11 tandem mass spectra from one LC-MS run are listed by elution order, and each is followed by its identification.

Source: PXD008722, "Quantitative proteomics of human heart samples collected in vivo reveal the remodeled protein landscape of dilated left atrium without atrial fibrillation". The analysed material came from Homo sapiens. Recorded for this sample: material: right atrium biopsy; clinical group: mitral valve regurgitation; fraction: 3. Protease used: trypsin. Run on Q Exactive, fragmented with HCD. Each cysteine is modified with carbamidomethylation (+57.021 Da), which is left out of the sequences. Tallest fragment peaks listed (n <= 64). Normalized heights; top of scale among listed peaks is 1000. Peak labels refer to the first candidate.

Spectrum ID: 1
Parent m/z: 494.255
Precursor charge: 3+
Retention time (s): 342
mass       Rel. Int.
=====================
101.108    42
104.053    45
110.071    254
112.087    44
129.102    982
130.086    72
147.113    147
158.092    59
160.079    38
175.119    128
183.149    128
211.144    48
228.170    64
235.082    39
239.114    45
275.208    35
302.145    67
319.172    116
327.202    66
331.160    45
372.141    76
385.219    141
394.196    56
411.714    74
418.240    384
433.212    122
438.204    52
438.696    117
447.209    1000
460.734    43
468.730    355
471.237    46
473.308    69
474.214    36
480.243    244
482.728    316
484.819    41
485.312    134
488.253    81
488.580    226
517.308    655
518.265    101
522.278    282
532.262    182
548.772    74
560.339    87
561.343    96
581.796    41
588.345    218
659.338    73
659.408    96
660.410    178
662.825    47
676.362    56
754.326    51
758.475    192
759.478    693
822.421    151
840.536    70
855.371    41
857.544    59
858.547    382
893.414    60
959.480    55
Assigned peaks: y(1) = 175.119, y(3) = 319.172, y(4) = 418.240, y(5) = 517.308, y(6) = 588.345, y(8) = 822.421, y(8)²⁺ = 411.714, y(9) = 959.480, y(9)²⁺ = 480.243, y(10)²⁺ = 548.772, y(12)²⁺ = 662.825, b(3) = 385.219, b(4) = 522.278, b(5) = 659.338, b(7) = 893.414, b(7)²⁺ = 447.209, b(8)²⁺ = 482.728, b(9)²⁺ = 532.262, b(10)²⁺ = 581.796, y(1)-NH3 = 158.092, y(3)-NH3 = 302.145, y(9)-H2O²⁺ = 471.237, b(7)-H2O²⁺ = 438.204, b(7)-NH3²⁺ = 438.696, b(8)-NH3²⁺ = 474.214, p-H2O³⁺ = 488.253, p-NH3³⁺ = 488.580, HD(-18.01) internal = 235.082, HHD(-18.01) internal = 372.141, imm. H = 110.071, imm. R-NH3 = 112.087
Peptide call: RVEHHD(-18.01)HAVVSGR
How sure: 0.90
Alternatives: -

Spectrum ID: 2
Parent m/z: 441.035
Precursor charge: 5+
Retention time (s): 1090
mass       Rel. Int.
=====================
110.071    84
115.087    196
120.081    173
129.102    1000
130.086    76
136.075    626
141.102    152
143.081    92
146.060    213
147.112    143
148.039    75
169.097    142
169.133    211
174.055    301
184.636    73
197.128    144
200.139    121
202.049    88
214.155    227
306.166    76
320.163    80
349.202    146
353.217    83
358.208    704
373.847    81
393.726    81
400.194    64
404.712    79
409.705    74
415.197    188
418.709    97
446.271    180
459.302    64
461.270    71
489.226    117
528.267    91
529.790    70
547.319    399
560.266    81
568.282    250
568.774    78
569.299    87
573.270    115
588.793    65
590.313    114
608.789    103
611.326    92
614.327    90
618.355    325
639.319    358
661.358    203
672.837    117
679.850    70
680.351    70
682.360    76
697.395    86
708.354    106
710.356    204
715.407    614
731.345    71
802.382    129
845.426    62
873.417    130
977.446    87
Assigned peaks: y(1) = 147.112, y(4) = 446.271, y(5) = 547.319, y(6) = 618.355, y(7) = 715.407, y(7)²⁺ = 358.208, y(8)²⁺ = 393.726, b(2) = 200.139, b(5) = 614.327, b(10)²⁺ = 588.793, b(12)²⁺ = 672.837, b(13)²⁺ = 708.354, y(1)-H2O = 129.102, y(1)-NH3 = 130.086, y(7)-H2O = 697.395, y(7)-H2O²⁺ = 349.202, AGRD internal = 400.194, PVW(+31.99) internal = 415.197, PATGNK internal = 569.299, imm. Y = 136.075
Peptide call: AKPVW(+31.99)YAGRDPAAAPATGNKK
How sure: 0.85
Alternatives: -

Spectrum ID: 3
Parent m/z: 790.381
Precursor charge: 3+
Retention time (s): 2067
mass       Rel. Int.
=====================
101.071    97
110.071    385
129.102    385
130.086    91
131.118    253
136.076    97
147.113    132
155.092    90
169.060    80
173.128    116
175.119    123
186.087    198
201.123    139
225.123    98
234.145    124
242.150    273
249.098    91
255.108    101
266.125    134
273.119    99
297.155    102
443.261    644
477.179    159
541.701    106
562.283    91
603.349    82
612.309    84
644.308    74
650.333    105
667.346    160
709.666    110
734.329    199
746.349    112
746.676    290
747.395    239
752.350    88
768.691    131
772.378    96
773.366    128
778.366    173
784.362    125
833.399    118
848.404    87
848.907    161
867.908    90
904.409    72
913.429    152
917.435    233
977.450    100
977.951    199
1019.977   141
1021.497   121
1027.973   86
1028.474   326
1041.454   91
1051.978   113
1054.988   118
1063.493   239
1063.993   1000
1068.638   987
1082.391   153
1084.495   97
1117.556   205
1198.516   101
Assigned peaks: y(1) = 175.119, y(12)²⁺ = 784.362, y(13)²⁺ = 848.404, y(15)²⁺ = 977.450, y(16)²⁺ = 1027.973, y(17)²⁺ = 1063.493, b(2) = 242.150, y(14)-NH3²⁺ = 904.409, y(17)-NH3²⁺ = 1054.988, b(2)-NH3 = 225.123, imm. Q = 101.071, imm. Y = 136.076, y(13)²⁺ 13C = 848.907, y(15)²⁺ 13C = 977.951, y(16)²⁺ 13C = 1028.474, y(17)²⁺ 13C = 1063.993
Peptide call: LQATEEKEEMEELQAYNRR via the M+2 peak
How sure: 0.90
Alternatives: -

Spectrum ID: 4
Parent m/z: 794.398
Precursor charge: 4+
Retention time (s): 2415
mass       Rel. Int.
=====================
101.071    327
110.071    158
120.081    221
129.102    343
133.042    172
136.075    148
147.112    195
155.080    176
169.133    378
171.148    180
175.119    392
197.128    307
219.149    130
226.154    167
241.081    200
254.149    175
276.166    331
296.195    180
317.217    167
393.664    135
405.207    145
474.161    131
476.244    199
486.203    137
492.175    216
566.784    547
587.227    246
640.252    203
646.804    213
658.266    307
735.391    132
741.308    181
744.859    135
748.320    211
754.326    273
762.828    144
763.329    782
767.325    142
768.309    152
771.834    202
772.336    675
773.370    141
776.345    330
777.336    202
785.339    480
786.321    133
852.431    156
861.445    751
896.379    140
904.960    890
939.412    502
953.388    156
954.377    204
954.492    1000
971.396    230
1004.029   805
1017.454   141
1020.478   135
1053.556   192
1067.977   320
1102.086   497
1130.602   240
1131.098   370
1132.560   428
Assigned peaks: y(1) = 147.112, y(3) = 317.217, y(15)²⁺ = 861.445, y(16)²⁺ = 904.960, y(17)²⁺ = 954.492, y(18)²⁺ = 1004.029, y(19)²⁺ = 1053.556, y(20)²⁺ = 1102.086, y(21)²⁺ = 1130.602, b(5) = 587.227, b(6) = 658.266, b(7) = 786.321, b(9) = 971.396, y(1)-H2O = 129.102, y(15)-H2O²⁺ = 852.431, b(2)-NH3 = 241.081, b(6)-H2O = 640.252, b(7)-H2O = 768.309, b(8)-H2O = 896.379, b(9)-H2O = 953.388, b(9)-NH3 = 954.377, a(1) = 101.071, GP internal = 155.080, PV-CO internal = 169.133, PV internal = 197.128, GPV internal = 254.149, PVV internal = 296.195, imm. H = 110.071, imm. Y = 136.075, y(21)²⁺ 13C = 1131.098
Peptide call: QEEEAAQQGPVVVSPASDYKDKYSHLIGK via the M+1 peak
How sure: 0.90
Alternatives: -

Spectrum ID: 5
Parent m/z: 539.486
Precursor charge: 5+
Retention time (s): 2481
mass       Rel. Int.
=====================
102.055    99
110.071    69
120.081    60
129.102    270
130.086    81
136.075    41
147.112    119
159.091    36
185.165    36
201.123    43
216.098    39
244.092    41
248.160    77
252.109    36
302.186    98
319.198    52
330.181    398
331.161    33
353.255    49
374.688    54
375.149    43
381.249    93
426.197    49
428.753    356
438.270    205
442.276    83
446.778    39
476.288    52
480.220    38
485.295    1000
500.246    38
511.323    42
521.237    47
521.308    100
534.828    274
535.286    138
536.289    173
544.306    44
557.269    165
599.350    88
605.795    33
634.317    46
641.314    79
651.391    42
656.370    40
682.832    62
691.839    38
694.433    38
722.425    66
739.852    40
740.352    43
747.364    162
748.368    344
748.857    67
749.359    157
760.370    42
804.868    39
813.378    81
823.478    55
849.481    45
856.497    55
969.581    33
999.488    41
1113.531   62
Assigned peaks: y(1) = 147.112, y(2) = 248.160, y(3) = 319.198, y(5) = 544.306, y(8) = 856.497, y(8)²⁺ = 428.753, y(9) = 969.581, y(9)²⁺ = 485.295, y(10)²⁺ = 534.828, y(11)²⁺ = 599.350, y(12)²⁺ = 656.370, b(3) = 331.161, b(4) = 521.237, b(5) = 634.317, b(8) = 999.488, b(8)²⁺ = 500.246, b(9) = 1113.531, b(9)²⁺ = 557.269, b(10)²⁺ = 605.795, b(11)²⁺ = 641.314, b(12)²⁺ = 691.839, b(13)²⁺ = 748.857, b(14)²⁺ = 813.378, y(1)-H2O = 129.102, y(1)-NH3 = 130.086, y(9)-H2O²⁺ = 476.288, b(12)-H2O²⁺ = 682.832, b(13)-H2O²⁺ = 739.852, b(13)-NH3²⁺ = 740.352, b(14)-NH3²⁺ = 804.868, TN internal = 216.098, NE internal = 244.092, HN internal = 252.109, DIHN internal = 480.220, imm. E = 102.055, imm. H = 110.071, imm. W = 159.091
Peptide call: SDKW(+3.99)IDIHNPATNEVIGRVPQATK
How sure: 0.90
Alternatives: -

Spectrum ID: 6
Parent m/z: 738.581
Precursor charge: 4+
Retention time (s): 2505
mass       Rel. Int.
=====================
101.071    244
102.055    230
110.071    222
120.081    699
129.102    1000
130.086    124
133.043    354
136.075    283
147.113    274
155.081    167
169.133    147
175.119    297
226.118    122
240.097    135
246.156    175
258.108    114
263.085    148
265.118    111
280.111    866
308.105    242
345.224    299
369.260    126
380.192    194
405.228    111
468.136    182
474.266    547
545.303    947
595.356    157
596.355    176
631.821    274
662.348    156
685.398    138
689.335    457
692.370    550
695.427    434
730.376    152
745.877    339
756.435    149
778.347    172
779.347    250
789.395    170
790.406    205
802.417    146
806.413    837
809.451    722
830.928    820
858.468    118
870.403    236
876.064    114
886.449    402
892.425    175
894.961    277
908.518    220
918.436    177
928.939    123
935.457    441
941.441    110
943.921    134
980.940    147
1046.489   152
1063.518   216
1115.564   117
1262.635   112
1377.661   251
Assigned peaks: y(1) = 175.119, y(2) = 246.156, y(3) = 345.224, y(4) = 474.266, y(5) = 545.303, y(6) = 692.370, y(7) = 806.413, y(8) = 935.457, y(9) = 1063.518, b(2) = 308.105, b(3) = 468.136, y(8)-NH3 = 918.436, y(9)-NH3 = 1046.489, a(1) = 133.043, a(2) = 280.111, imm. Q = 101.071, imm. E = 102.055, imm. F = 120.081
Peptide call: CFCM(+15.99)TDDKVDKTLEQQENFAEVAR via the M+1 peak
How sure: 0.90
Alternatives: -

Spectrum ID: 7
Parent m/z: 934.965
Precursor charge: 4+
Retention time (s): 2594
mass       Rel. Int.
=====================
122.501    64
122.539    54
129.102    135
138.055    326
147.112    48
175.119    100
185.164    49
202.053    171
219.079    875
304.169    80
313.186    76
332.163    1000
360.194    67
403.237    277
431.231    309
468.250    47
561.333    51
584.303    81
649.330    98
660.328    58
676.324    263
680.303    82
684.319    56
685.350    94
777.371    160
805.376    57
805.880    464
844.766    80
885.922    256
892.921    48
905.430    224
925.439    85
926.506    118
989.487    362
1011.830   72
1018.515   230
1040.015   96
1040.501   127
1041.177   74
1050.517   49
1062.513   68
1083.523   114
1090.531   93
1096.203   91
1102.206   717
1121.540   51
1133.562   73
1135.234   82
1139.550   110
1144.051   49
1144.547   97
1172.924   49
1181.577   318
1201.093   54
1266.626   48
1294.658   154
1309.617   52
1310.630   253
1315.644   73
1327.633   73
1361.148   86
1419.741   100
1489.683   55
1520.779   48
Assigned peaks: y(1) = 175.119, y(6) = 676.324, y(7) = 777.371, y(8) = 905.430, y(9) = 1018.515, y(10) = 1181.577, y(11) = 1294.658, y(17)²⁺ = 989.487, y(18)²⁺ = 1040.015, y(19)²⁺ = 1083.523, y(23)²⁺ = 1310.630, y(24)²⁺ = 1361.148, y(27)³⁺ = 1011.830, y(30)³⁺ = 1102.206, y(31)³⁺ = 1135.234, y(32)³⁺ = 1172.924, b(2) = 219.079, b(3) = 332.163, b(4) = 431.231, a(3) = 304.169, a(4) = 403.237, PSK internal = 313.186, M(+15.99)IV internal = 360.194, PSSPSK internal = 584.303, PAEEEK internal = 684.319
Peptide call: AM(+15.99)IVPSSPSKTPEEVSTPAEEEKLYLQTPTSSER via the M+2 peak
How sure: 0.99
Alternatives: -

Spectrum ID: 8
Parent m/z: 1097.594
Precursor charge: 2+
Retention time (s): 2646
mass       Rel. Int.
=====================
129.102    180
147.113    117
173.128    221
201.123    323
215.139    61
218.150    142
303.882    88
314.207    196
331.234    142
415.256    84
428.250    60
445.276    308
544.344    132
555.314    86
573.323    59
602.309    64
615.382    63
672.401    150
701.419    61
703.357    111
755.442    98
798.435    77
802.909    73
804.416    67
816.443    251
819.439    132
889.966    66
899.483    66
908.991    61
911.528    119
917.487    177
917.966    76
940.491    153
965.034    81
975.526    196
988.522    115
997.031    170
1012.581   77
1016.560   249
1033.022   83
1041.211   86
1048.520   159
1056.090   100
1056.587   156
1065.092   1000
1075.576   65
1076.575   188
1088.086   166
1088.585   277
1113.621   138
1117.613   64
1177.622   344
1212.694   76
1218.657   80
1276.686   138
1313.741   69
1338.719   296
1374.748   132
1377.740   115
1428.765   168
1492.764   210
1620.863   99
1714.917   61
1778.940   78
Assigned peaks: y(1) = 147.113, y(2) = 218.150, y(3) = 331.234, y(4) = 445.276, y(5) = 544.344, y(6) = 615.382, y(7) = 672.401, y(8) = 819.439, y(10) = 975.526, y(11) = 1076.575, y(12) = 1177.622, y(13) = 1276.686, y(14) = 1377.740, y(15) = 1492.764, y(16) = 1620.863, y(18) = 1778.940, y(18)²⁺ = 889.966, y(19)²⁺ = 940.491, y(20)²⁺ = 997.031, b(2) = 201.123, b(3) = 314.207, b(4) = 415.256, b(6) = 573.323, b(7) = 701.419, b(8) = 816.443, b(9) = 917.487, b(10) = 1016.560, b(11) = 1117.613, b(12) = 1218.657, b(14) = 1374.748, b(20)²⁺ = 988.522, y(1)-H2O = 129.102, y(4)-NH3 = 428.250, y(8)-CH4SO = 755.442, y(10)-CH4SO = 911.528, y(11)-CH4SO = 1012.581, y(12)-CH4SO = 1113.621, y(13)-CH4SO = 1212.694, y(14)-CH4SO = 1313.741, y(15)-CH4SO = 1428.765, y(20)-CH4SO²⁺ = 965.034, b(6)-H2O = 555.314, b(8)-H2O = 798.435, b(9)-H2O = 899.483, a(2) = 173.128, p-CH4SO²⁺ = 1065.092, p-H2O²⁺ = 1088.086, p-NH3²⁺ = 1088.585, LT internal = 215.139
Peptide call: TVLTGTKDTVTTGVM(+15.99)GAVNLAK via the M+1 peak
How sure: 0.99
Alternatives: -

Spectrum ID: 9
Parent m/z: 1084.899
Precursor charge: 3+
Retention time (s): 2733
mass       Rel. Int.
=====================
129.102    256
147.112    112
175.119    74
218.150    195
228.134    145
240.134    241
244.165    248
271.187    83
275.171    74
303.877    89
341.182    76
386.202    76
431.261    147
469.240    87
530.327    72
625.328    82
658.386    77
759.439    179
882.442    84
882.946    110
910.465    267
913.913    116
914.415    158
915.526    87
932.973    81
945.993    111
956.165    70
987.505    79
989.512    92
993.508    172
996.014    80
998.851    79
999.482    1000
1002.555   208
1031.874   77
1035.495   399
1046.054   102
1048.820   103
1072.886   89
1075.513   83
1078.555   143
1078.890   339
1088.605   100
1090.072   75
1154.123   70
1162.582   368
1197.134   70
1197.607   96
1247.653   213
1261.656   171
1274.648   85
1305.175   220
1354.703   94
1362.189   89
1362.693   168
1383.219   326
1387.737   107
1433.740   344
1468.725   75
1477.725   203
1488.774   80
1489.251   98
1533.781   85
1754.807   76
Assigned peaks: y(1) = 147.112, y(2) = 218.150, y(4) = 431.261, y(5) = 530.327, y(7) = 658.386, y(8) = 759.439, y(10) = 915.526, y(11) = 1002.555, y(12) = 1162.582, y(13) = 1261.656, y(14) = 1362.693, y(15) = 1477.725, y(18)²⁺ = 882.442, y(19)²⁺ = 932.973, y(20)²⁺ = 989.512, y(24)²⁺ = 1197.134, y(25)²⁺ = 1247.653, y(26)²⁺ = 1305.175, y(27)²⁺ = 1354.703, y(28)²⁺ = 1383.219, y(29)²⁺ = 1433.740, y(30)³⁺ = 998.851, y(31)³⁺ = 1031.874, b(4) = 386.202, b(13) = 1274.648, b(14) = 1387.737, b(15) = 1488.774, b(20)²⁺ = 996.014, b(24)²⁺ = 1197.607, y(1)-H2O = 129.102, y(30)-NH3²⁺ = 1489.251, b(3)-H2O = 240.134, b(5)-H2O = 469.240, b(7)-H2O = 625.328, b(20)-NH3²⁺ = 987.505, p-H2O³⁺ = 1078.555, p-NH3³⁺ = 1078.890, VQ internal = 228.134, y(18)²⁺ 13C = 882.946
Peptide call: GTVQTGVDTSKTVLTGTKDTVCSGVTGAVNVAK via the M+1 peak
How sure: 0.99
Alternatives: -

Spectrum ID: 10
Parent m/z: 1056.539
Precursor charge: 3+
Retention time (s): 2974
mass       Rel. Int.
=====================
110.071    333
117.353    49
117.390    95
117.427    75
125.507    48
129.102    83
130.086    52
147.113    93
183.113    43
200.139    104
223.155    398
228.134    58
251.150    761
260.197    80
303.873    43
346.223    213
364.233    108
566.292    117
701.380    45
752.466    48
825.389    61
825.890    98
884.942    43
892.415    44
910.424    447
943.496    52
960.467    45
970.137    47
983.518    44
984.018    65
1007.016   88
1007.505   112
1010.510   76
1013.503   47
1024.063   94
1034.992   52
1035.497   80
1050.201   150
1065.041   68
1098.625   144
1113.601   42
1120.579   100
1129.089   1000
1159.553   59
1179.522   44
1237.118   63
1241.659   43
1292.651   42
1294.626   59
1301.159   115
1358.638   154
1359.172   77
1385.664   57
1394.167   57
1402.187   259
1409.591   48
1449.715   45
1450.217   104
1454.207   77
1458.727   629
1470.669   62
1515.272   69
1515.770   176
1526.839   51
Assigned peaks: y(1) = 147.113, y(2) = 260.197, y(6) = 701.380, y(9) = 1098.625, y(19)²⁺ = 1129.089, y(21)²⁺ = 1237.118, y(22)²⁺ = 1301.159, y(24)²⁺ = 1402.187, y(25)²⁺ = 1458.727, y(26)²⁺ = 1515.272, y(26)³⁺ = 1010.510, b(2) = 251.150, b(3) = 364.233, b(5) = 566.292, b(8) = 910.424, b(18)²⁺ = 1034.992, b(25)²⁺ = 1454.207, y(1)-H2O = 129.102, y(1)-NH3 = 130.086, y(19)-NH3²⁺ = 1120.579, y(22)-NH3²⁺ = 1292.651, y(25)-H2O²⁺ = 1449.715, y(25)-NH3²⁺ = 1450.217, b(3)-H2O = 346.223, b(8)-H2O = 892.415, a(2) = 223.155, p-H2O³⁺ = 1050.201, imm. H = 110.071, b(18)²⁺ 13C = 1035.497, y(26)²⁺ 13C = 1515.770
Peptide call: HLLSDQTDPFNRSPLTMDQIRPNTELK via the M+1 peak
How sure: 0.90
Alternatives: -

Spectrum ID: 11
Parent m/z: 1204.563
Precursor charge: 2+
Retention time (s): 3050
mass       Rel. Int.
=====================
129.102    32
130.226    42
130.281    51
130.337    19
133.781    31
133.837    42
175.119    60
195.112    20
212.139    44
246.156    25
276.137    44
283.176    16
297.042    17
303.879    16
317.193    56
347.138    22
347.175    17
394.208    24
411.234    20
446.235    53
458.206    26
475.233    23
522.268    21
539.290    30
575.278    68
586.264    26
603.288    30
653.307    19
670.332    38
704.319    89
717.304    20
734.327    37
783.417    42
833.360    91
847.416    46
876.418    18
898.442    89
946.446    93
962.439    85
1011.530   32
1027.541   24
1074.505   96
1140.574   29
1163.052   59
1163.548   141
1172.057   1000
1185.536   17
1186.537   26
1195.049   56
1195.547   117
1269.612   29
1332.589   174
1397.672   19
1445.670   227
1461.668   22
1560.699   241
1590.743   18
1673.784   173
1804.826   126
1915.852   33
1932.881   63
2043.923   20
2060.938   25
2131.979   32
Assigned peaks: y(1) = 175.119, y(2) = 246.156, y(3) = 317.193, y(4) = 446.235, y(5) = 575.278, y(6) = 704.319, y(7) = 833.360, y(8) = 946.446, y(9) = 1074.505, y(11) = 1332.589, y(12) = 1445.670, y(13) = 1560.699, y(14) = 1673.784, y(15) = 1804.826, y(16) = 1932.881, y(17) = 2060.938, y(18) = 2131.979, b(2) = 276.137, b(3) = 347.175, b(4) = 475.233, b(5) = 603.288, b(6) = 734.327, b(7) = 847.416, b(8) = 962.439, b(12) = 1461.668, y(10)-H2O = 1185.536, y(16)-NH3 = 1915.852, y(17)-NH3 = 2043.923, b(2)-CH4SO = 212.139, b(3)-CH4SO = 283.176, b(4)-CH4SO = 411.234, b(4)-NH3 = 458.206, b(5)-CH4SO = 539.290, b(5)-NH3 = 586.264, b(6)-CH4SO = 670.332, b(6)-NH3 = 717.304, b(7)-CH4SO = 783.417, b(8)-CH4SO = 898.442, b(9)-CH4SO = 1011.530, b(10)-CH4SO = 1140.574, b(11)-CH4SO = 1269.612, b(12)-CH4SO = 1397.672, p-CH4SO²⁺ = 1172.057, p-H2O²⁺ = 1195.049, p-NH3²⁺ = 1195.547, M(+15.99)AQ internal = 347.138, y(10)-H2O 13C = 1186.537
Peptide call: KM(+15.99)AQQMLDLEEQLEEEEAAR via the M+1 peak
How sure: 0.99
Alternatives: -